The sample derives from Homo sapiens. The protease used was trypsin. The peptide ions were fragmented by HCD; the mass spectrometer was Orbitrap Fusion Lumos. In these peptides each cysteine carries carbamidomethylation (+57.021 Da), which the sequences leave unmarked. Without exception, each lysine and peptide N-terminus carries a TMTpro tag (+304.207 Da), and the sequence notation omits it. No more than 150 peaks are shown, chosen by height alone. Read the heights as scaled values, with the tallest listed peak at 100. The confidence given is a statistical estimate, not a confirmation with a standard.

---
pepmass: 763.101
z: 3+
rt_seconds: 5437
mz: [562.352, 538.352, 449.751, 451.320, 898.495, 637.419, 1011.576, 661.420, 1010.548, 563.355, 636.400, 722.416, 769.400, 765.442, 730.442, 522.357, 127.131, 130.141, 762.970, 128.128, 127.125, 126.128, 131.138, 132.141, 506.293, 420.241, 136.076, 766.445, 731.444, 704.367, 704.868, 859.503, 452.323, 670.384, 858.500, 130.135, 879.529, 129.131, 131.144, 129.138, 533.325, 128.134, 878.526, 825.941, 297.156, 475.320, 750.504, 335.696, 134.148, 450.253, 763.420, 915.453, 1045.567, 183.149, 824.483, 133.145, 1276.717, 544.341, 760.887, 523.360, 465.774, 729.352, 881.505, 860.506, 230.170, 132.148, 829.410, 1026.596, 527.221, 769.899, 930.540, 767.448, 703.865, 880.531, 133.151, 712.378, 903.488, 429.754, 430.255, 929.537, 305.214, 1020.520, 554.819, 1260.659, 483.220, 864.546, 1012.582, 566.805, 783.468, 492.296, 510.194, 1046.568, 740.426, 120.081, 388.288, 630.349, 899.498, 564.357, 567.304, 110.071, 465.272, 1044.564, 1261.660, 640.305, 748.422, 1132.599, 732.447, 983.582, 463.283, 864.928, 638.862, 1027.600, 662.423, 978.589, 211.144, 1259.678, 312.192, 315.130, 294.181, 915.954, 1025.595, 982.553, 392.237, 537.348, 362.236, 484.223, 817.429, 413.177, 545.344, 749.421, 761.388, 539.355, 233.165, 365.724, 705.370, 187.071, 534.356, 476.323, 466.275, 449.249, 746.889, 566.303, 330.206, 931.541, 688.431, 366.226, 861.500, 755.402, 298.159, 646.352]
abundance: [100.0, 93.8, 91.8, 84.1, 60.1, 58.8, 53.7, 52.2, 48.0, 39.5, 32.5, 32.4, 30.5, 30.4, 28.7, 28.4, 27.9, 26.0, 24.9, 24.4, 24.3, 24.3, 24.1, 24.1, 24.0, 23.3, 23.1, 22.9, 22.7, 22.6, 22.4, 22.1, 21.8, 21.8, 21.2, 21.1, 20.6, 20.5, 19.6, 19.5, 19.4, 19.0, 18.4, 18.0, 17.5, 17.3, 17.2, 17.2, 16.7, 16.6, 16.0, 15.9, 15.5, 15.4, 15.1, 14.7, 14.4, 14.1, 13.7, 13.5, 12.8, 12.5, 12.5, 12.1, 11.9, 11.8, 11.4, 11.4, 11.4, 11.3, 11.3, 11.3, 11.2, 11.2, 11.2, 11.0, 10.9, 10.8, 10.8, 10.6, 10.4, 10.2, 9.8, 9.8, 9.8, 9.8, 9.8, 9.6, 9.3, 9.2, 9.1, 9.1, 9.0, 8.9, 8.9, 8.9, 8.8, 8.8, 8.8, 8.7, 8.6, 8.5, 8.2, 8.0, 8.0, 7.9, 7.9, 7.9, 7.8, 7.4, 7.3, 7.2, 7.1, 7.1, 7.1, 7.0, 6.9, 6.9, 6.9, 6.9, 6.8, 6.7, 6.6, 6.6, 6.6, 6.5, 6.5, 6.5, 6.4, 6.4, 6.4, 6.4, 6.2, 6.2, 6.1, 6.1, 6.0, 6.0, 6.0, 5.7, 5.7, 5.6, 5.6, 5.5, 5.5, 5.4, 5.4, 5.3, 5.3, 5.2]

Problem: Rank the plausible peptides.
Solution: DIHLDLPSNNNLVSK
Estimated probability: 99%
Alternative assignments: n/a

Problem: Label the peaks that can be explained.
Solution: 538.352 y2; 449.751 b5^2; 451.320 y1; 898.495 b5; 637.419 y3; 1011.576 b6; 769.400 b11^2; 127.131 reporter ion; 130.141 reporter ion; 128.128 reporter ion; 127.125 reporter ion; 126.128 reporter ion; 131.138 reporter ion; 132.141 reporter ion; 506.293 b6^2; 420.241 b1; 452.323 y1+i; 670.384 b3; 130.135 reporter ion; 129.131 reporter ion; 131.144 reporter ion; 129.138 reporter ion; 533.325 b2; 128.134 reporter ion; 825.941 b12^2; 750.504 y4; 335.696 b3^2; 134.148 reporter ion; 450.253 b5^2+i; 183.149 LP-CO internal; 133.145 reporter ion; 1276.717 y9; 760.887 b11-NH3^2; 132.148 reporter ion; 527.221 PSNNN internal; 769.899 b11^2+i; 703.865 b10-NH3^2; 133.151 reporter ion; 712.378 b10^2; 305.214 tag ion; 554.819 b7^2; 864.546 y5; 1012.582 b6+i; 783.468 b4; 630.349 y9-NH3^2; 899.498 b5+i; 110.071 imm(H); 640.305 PSNNNL internal; 983.582 a6; 638.862 y9^2; 978.589 y6; 211.144 LP internal; 392.237 b4^2; 817.429 b12-NH3^2; 413.177 PSNN internal; 761.388 b11-NH3^2+i; 539.355 y2+i; 646.352 b9-H2O^2
Another precursor seems to contribute: GLSPAQADSQFLENAK, charge 3, m/z 762.09; its peaks: 475.320 b2; 522.357 y2; 562.352 b3; 636.400 y3; 730.442 b5; 765.442 y4; 858.500 b6; 878.526 y5; 929.537 b7; 1025.595 y6; 1044.564 b8